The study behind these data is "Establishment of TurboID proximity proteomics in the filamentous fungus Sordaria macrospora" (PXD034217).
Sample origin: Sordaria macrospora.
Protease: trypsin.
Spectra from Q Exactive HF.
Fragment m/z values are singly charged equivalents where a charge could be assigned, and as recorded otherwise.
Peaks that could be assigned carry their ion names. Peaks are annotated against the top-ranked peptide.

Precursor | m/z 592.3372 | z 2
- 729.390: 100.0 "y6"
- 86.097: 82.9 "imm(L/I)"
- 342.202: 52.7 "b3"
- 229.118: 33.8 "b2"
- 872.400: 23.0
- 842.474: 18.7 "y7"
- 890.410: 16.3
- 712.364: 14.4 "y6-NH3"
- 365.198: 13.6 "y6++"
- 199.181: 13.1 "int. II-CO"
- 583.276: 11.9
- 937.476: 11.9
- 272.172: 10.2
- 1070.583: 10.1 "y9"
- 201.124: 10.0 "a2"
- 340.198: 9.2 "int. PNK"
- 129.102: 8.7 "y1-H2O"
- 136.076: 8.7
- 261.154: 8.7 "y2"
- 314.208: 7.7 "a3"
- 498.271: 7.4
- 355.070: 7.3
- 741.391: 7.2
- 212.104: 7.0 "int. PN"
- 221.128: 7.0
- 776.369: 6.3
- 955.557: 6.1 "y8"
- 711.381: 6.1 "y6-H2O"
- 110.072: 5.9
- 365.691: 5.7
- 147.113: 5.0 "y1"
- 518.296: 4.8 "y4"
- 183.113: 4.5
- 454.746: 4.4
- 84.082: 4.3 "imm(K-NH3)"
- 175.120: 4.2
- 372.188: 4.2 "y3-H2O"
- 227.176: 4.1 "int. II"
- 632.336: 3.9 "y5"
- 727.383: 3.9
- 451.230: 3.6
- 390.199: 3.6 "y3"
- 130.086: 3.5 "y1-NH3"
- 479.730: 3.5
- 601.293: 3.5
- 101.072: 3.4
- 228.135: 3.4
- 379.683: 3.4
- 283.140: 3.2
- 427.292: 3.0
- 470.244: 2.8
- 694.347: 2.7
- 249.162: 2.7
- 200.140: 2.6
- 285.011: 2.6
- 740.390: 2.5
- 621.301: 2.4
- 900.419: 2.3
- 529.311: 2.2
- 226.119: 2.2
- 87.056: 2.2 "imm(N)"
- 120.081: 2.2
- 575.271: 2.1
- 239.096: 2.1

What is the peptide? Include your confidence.
IDIIPNKENK
Reliability: 0.99

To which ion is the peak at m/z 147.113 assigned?
That peak, m/z 147.113, is y1: the last residue (K), charge 1+.

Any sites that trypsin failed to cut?
Missed sites: 1, after K7.

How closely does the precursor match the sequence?
We calculate m/z 592.3377, so the error is -0.8 ppm.

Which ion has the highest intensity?
The ion y6 gives the peak at m/z 729.390; it corresponds to the last 6 residues (PNKENK), charge 1+.